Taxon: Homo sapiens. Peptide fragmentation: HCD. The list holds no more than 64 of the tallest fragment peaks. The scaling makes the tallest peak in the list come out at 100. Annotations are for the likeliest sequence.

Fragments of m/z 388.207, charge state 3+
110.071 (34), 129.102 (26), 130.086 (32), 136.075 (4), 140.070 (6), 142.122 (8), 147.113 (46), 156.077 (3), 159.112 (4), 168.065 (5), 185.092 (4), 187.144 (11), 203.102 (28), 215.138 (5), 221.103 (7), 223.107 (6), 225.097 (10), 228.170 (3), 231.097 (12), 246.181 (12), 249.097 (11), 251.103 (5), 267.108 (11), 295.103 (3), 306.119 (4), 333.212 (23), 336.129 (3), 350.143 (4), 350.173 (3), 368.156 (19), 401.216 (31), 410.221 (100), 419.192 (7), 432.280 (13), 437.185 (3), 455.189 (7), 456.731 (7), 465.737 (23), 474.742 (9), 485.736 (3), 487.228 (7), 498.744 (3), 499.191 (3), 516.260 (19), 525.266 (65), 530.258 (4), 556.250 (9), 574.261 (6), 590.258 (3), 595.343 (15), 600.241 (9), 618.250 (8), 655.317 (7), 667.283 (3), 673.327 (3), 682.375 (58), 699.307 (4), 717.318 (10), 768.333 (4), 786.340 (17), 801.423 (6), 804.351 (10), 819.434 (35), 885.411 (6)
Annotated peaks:
y1 +K	147.113
y2 +V	246.181
y3 +S	333.212
y4 +V	432.280
y5 +Y	595.343
y6 +S	682.375
y7 +H	819.434
y7²⁺	410.221
y8²⁺ +E	474.742
y9²⁺ +T	525.266
b2 +IT	215.138
y1-H2O	129.102
y1-NH3	130.086
y2-H2O	228.170
y7-H2O	801.423
y7-H2O²⁺	401.216
y8-H2O²⁺	465.737
y9-H2O²⁺	516.260
a2	187.144
int(TE-CO)	203.102
int(SY-CO)	223.107
int(HS)	225.097
int(TE)	231.097
int(EH-H2O)	249.097
int(SY)	251.103
int(EH)	267.108
int(TEH-H2O)	350.143
int(SYV)	350.173
int(TEH)	368.156
int(TEHS)	455.189
int(HSYV)	487.228
H immonium	110.071
Y immonium	136.075
Top hit: ITEHSYVSVK - 99%
Formula: C52H83N13O17 | Calculated mass: 1161.6030 Da | Backbone bonds with an ion: 9 of 9 | Protein: Rap guanine nucleotide exchange factor 5 (RAPGEF5, Q92565) | Location: 249-258 | Protein's organism: Homo sapiens | Observed mass: 1161.599 Da | Order not fixed by the main ion series: none